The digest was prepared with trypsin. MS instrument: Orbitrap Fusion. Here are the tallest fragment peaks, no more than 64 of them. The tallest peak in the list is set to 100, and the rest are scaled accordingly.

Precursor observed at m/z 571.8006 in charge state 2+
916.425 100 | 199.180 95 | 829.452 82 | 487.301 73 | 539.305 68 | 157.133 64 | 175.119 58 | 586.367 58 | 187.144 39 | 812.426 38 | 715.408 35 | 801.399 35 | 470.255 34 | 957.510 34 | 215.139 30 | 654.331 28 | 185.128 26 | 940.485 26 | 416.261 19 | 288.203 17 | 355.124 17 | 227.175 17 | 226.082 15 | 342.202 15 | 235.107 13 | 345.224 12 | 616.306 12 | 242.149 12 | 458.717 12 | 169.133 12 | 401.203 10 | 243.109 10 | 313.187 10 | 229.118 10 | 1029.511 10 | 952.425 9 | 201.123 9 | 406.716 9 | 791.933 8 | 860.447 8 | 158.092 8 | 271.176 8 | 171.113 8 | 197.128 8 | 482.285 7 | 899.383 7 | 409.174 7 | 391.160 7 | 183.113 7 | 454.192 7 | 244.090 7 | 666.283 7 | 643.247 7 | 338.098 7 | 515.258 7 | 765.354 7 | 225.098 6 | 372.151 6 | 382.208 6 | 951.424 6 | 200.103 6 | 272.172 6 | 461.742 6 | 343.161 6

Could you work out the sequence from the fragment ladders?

Taking the precursor at m/z 571.8006 with its charge of 2+, we get a neutral mass of 1141.587 Da.

Stepping through the y ions from the C-terminus, beginning from water plus a proton (19.018):
y1 175.119: +156.101 = R
y3 345.224: +170.105 = a gap that could be A + V, or G + L/I
y4 482.285: +137.061 = H
y5 539.305: +57.020 = G
y6 654.331: +115.026 = D
y7 801.399: +147.068 = F
y8 916.425: +115.026 = D
y9 1029.511: +113.086 = L/I
Subtracting the last y ion from MH+: 113.08 = L/I

For the b series, read from the N-terminus and start from a proton (1.007):
b2 227.175: +226.168 = tentatively L/I + L/I
b3 342.202: +115.027 = D

The steps fix LLDFDGH{170.105}R, where a mass stands for residues that they leave open. Any L could be I.

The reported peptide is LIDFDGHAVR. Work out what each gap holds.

Gap 170.105 -> AV (170.106)
Peptide mass: 1141.588 Da (calculated).

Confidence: 99%
Fragment matches:
916.425,y8
199.180,a2
539.305,y5
175.119,y1
801.399,y7
654.331,y6
227.175,b2
342.202,b3
345.224,y3
458.717,y8++
401.203,y7++
1029.511,y9
158.092,y1-NH3
482.285,y4
515.258,y9++
Apparently also in the isolation window: ALQNEVAQLR/2 at m/z 571.32, with b2 185.128, y2 288.203, b3 313.187, y3 416.261, y4 487.301, y5 586.367, y6 715.408, y7 829.452, y8 957.510